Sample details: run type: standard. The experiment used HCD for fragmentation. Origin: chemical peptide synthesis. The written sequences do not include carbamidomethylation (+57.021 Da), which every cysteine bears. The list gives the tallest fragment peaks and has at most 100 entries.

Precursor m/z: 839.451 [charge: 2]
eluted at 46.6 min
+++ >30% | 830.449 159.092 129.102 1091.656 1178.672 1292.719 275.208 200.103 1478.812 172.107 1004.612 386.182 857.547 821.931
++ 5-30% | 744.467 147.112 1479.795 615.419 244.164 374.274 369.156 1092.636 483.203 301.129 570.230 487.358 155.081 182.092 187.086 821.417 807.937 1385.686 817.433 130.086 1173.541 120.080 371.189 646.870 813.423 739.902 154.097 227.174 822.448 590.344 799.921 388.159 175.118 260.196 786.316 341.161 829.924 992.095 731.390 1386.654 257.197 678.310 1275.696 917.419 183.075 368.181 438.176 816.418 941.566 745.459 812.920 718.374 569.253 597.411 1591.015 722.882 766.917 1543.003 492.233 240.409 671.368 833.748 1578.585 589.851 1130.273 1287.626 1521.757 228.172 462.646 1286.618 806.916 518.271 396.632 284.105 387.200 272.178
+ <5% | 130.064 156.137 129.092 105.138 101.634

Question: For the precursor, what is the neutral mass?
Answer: 1676.887 Da, calculated as (m/z − 1.00728) × 2.

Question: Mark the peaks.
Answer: immonium F (120.080), y1-H2O (129.102), y1-NH3 (130.086), y1 (147.112), immonium W (159.092), a2 (172.107), b2-H2O (182.092), b2-NH3 (183.075), b2 (200.103), int. VK (228.172), y2-H2O (257.197), y2 (275.208), int. WN (301.129), b3-NH3 (369.156), y3 (374.274), b3 (386.182), int. WNS (388.159), b4-NH3 (483.203), y4 (487.358), b5-H2O (569.253), b5-NH3 (570.230), y10^2 (589.851), y5 (615.419), y11^2 (646.870), y12-NH3^2 (731.390), y12^2 (739.902), y6 (744.467), y13-NH3^2 (766.917), precursor-H2O^2 (830.449), y7 (857.547), b8-NH3 (917.419), y8 (1004.612), y9 (1091.656), b10-H2O (1173.541), y10 (1178.672), y11-NH3 (1275.696), b11-H2O (1286.618), b11-NH3 (1287.626), y11 (1292.719), b12-H2O (1385.686), b12-NH3 (1386.654), y12 (1478.812)

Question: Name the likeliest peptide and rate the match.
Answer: QAWNSSFLEQLVKK (almost certain, 99%)